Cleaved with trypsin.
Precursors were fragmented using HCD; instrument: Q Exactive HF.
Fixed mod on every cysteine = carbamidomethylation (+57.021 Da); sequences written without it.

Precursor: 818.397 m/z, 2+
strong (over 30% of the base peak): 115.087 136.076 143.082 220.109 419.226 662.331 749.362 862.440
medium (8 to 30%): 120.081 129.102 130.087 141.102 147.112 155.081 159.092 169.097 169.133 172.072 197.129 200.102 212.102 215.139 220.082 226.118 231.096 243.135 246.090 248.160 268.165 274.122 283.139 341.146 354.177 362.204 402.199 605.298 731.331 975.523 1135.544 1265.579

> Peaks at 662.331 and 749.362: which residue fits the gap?
The two peaks differ by 87.031; this matches serine (S), residue mass 87.032.

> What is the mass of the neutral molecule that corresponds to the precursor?
1634.779 Da, obtained as 2 × (m/z − 1.00728).

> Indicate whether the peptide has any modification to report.
The answer is no.

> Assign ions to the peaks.
* 147.112 = y1
* 248.160 = y2
* 362.204 = y3
* 419.226 = y4
* 605.298 = y5
* 662.331 = y6
* 749.362 = y7
* 862.440 = y8
* 975.523 = y9
* 1135.544 = y10
* 143.082 = b2
* 129.102 = y1-H2O
* 130.087 = y1-NH3
* 402.199 = y4-NH3
* 354.177 = b5-H2O
* 115.087 = a2
* 172.072 = int. GN
* 200.102 = int. AAG
* 231.096 = int. TE
* 274.122 = int. CL
* 159.092 = imm W

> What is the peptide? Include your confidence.
AAAGTECLISGWGNTK [0.99]